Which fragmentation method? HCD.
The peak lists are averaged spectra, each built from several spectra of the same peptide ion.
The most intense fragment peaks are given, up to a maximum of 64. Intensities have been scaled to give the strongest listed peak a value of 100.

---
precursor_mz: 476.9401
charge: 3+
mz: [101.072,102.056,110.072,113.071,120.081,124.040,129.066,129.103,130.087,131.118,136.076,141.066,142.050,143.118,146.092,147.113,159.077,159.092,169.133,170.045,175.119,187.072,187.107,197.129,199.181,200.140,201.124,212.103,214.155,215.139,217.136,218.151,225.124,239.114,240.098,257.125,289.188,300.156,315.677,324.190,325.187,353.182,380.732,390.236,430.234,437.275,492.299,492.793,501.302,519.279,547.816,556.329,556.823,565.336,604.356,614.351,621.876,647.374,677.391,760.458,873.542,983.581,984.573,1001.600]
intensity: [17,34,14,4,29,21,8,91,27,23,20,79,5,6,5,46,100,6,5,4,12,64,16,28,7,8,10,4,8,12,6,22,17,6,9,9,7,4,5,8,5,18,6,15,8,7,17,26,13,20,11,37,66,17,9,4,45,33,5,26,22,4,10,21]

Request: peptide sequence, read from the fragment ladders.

With m/z 476.9401 and charge 3+, the precursor has a neutral mass of 1427.798 Da.

For the y series, read from the C-terminus and start from water plus a proton (19.018):
y1 147.113: +128.095 = K
y2 218.151: +71.038 = A
y3 289.188: +71.037 = A
y4 390.236: +101.048 = T
y5 519.279: +129.043 = E
y6 647.374: +128.095 = K
y7 760.458: +113.084 = L/I
y8 873.542: +113.084 = L/I
y9 1001.600: +128.058 = Q
Step from the final y ion to the whole peptide (MH+): 427.21 = a gap that this step does not resolve

b ions, from the N-terminus, starting at a proton (1.007):
b ion 187.072: +186.065 = possibly W, or A + D, or E + G (order not shown)
b ion 300.156: +113.084 = L/I

Between the cleavages of b 300.156 and y 1001.600, by the precursor mass: 128.06 = Q

These singly charged ions give only part of the sequence: (186.065 Da)LQQLLKETAAK. L stands for leucine or isoleucine, which have the same mass.

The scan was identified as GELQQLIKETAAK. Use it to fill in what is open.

186.065 = GE (calculated 186.064)
Peptide mass: 1427.798 Da (calculated).

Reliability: confident
Interpreted peaks:
* 101.07 = imm(Q)
* 102.06 = imm(E)
* 129.10 = y1-H2O
* 130.09 = y1-NH3
* 147.11 = y1
* 159.08 = a2
* 187.07 = b2
* 187.11 = y4-NH3++
* 200.14 = y2-H2O
* 201.12 = y2-NH3
* 218.15 = y2
* 257.13 = internal QQ
* 289.19 = y3
* 300.16 = b3
* 315.68 = y6-NH3++
* 324.19 = y6++
* 380.73 = y7++
* 390.24 = y4
* 430.23 = internal KETA
* 437.28 = y8++
* 492.30 = y9-H2O++
* 492.79 = y9-NH3++
* 501.30 = y9++
* 519.28 = y5
* 556.33 = y10-H2O++
* 556.82 = y10-NH3++
* 565.34 = y10++
* 621.88 = y11++
* 647.37 = y6
* 677.39 = y12-H2O++
* 760.46 = y7
* 873.54 = y8
* 984.57 = y9-NH3
* 1001.60 = y9